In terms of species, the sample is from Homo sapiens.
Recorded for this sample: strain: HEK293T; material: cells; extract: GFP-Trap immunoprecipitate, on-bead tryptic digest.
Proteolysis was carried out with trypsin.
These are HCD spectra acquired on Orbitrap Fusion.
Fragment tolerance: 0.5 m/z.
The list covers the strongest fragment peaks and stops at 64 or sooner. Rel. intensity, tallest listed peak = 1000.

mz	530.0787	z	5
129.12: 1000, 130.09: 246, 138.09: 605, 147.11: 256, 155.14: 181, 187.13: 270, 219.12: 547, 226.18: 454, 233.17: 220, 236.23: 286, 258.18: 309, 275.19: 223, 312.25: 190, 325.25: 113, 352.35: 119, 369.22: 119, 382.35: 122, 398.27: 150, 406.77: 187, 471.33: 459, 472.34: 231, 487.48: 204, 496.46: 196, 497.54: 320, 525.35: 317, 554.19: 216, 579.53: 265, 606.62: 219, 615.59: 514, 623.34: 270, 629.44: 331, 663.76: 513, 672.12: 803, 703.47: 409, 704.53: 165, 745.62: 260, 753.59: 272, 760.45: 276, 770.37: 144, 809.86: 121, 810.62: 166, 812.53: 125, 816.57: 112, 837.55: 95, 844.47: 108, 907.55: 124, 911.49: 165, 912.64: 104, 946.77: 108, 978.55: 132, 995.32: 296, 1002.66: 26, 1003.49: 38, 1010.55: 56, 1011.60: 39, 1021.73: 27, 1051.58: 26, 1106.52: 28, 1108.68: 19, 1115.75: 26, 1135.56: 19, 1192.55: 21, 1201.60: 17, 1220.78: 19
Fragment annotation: 129.12: y1-H2O | 138.09: y2²⁺ | 147.11: y1 | 219.12: b2 | 236.23: y4²⁺ | 258.18: y2-NH3 | 275.19: y2 | 471.33: y4 | 629.44: y6 | 663.76: y19³⁺ | 760.45: y7 | 907.55: y8 | 946.77: y18²⁺ | 978.55: y9 | 995.32: y19²⁺ | 1106.52: y10
Call: AM[Oxidation]LTPKPAGGDEKDIKAFMGTPVQK
Chance of being right: 0.99
Modifications: oxidation on M2
Calculated mass: 2645.3557 Da
Backbone bonds with an ion: 11 of 24
Protein's organism: Homo sapiens
Residues the ladder does not order: A1-M2, L3-K6, A8-I15, G20-T21, P22-V23